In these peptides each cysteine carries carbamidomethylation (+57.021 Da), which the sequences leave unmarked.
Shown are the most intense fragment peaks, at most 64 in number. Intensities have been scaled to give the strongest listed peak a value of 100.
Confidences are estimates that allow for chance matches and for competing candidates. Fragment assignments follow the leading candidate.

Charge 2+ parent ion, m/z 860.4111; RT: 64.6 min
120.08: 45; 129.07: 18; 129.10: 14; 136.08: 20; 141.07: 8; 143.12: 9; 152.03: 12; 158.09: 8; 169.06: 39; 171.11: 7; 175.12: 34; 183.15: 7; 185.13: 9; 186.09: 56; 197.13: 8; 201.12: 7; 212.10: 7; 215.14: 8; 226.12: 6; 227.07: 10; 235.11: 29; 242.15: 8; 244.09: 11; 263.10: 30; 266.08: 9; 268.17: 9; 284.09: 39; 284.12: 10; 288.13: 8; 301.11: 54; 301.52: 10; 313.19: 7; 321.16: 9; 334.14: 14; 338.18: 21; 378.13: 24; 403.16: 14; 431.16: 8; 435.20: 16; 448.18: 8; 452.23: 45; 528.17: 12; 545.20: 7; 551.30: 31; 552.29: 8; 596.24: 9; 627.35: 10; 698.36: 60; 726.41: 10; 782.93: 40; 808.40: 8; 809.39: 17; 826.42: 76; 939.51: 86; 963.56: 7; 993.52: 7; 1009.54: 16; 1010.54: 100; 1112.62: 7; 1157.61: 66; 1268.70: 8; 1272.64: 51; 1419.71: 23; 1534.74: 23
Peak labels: 175.12 = y1 +R, 338.18 = y2 +Y, 452.23 = y3 +N, 551.30 = y4 +V, 698.36 = y5 +F, 826.42 = y6 +Q, 939.51 = y7 +L, 1010.54 = y8 +A, 1157.61 = y9 +F, 1272.64 = y10 +D, 1419.71 = y11 +F, 1534.74 = y12 +D, 186.09 = b2 +GQ, 301.11 = b3 +D, 448.18 = b4 +F, 321.16 = y2-NH3, 435.20 = y3-NH3, 993.52 = y8-NH3, 169.06 = b2-NH3, 284.09 = b3-NH3, 431.16 = b4-NH3, 545.20 = b5-H2O, 158.09 = a2, 185.13 = int(AL), 235.11 = int(DF-CO), 242.15 = int(LQ), 244.09 = int(QD), 263.10 = int(DF), 313.19 = int(ALQ), 334.14 = int(DFA), 378.13 = int(DFD), 120.08 = imm. F, 136.08 = imm. Y
Suggested sequence: GQDFDFALQFVNYR
Confidence in the match: 0.99
PTMs: none; Elemental formula: C80H110N20O23; Monoisotopic mass: 1718.8053 Da; Mass error: +1.4 ppm; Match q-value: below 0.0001; Protein's organism: Streptomyces peucetius; Neutral mass: 1718.808 Da; Stretches of unproven order: G1-Q2

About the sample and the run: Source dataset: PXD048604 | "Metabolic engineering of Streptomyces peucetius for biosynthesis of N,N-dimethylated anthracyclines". Organism: Streptomyces peucetius subsp. caesius. The sample was digested using trypsin. Setup: Q Exactive HF, HCD.